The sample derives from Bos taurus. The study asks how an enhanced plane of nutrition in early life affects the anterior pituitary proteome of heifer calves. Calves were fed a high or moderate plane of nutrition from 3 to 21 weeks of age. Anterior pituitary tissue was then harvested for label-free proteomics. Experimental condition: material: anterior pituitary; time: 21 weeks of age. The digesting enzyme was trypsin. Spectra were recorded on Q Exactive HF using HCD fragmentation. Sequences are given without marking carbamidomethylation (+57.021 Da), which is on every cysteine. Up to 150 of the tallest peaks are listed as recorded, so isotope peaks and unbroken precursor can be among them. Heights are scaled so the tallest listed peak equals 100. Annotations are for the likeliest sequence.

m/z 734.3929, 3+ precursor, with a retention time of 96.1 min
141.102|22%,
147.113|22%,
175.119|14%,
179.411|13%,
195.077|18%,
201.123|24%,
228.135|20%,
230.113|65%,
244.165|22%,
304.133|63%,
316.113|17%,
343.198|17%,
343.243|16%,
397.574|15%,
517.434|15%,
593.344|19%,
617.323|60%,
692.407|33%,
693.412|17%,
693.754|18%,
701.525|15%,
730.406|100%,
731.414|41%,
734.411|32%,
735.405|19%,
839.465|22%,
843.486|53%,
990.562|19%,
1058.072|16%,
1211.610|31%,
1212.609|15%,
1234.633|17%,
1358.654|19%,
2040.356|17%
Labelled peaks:
* 147.113 = y1 +K
* 617.323 = y5
* 730.406 = y6 +L
* 843.486 = y7 +I
* 990.562 = y8 +F
* 1234.633 = y10 +ED
* 230.113 = b2 +TQ
* 343.198 = b3 +L
* 593.344 = b5 +LH
* 692.407 = b6 +V
* 839.465 = b7 +F
* 1211.610 = b10 +QED
* 1358.654 = b11 +F
* 228.135 = internal LN
* 693.412 = b6 M+1
* 731.414 = y6 M+1
* 1212.609 = b10 M+1
Interpretation: TQLLHVFQEDFILNNLEK (confident, 99%)
Formula: C101H157N25O30 | Calculated monoisotopic mass: 2200.1528 Da | Error: +1.8 ppm | Explained intensity: 61% | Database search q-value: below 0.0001 | Protein's organism: Bos taurus | Precursor neutral mass: 2200.157 Da | Residues the ladder does not order: T1-Q2, L4-H5, E9-D10, N14-E17